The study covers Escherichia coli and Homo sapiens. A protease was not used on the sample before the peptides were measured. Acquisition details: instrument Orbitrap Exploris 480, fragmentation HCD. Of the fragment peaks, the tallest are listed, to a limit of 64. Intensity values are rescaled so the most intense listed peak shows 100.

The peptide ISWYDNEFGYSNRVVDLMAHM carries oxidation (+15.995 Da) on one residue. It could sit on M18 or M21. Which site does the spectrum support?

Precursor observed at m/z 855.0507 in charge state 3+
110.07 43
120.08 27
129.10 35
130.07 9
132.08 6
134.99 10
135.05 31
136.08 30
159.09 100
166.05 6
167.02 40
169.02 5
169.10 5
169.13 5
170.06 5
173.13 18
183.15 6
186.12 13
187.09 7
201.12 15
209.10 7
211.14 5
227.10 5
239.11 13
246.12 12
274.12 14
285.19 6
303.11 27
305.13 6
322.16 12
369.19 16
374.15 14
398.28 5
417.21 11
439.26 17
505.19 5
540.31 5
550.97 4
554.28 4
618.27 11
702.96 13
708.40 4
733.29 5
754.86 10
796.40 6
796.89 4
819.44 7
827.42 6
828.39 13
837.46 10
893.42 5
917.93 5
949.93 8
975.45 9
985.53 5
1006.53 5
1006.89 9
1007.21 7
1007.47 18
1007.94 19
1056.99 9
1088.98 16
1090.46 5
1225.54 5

M21 is the site: ISWYDNEFGYSNRVVDLMAHM[Oxidation]. Ion(s) y1 at 166.05, y2 at 303.11 and y3 at 374.15: match for M21, no match for M18.

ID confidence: 0.99
Peaks accounted for: 110.07 -> H immonium; 120.08 -> F immonium; 136.08 -> Y immonium; 159.09 -> W immonium; 166.05 -> y1; 173.13 -> a2; 201.12 -> b2; 209.10 -> internal AH; 239.11 -> y2-CH4SO; 246.12 -> internal SW-CO; 274.12 -> internal SW; 303.11 -> y2; 369.19 -> b3-H2O; 374.15 -> y3; 505.19 -> y4; 554.28 -> y5-CH4SO; 618.27 -> y5; 754.86 -> y13 2+; 828.39 -> y14 2+; 917.93 -> y16-CH4SO 2+; 949.93 -> y16 2+; 1088.98 -> y18 2+; 1225.54 -> y20 2+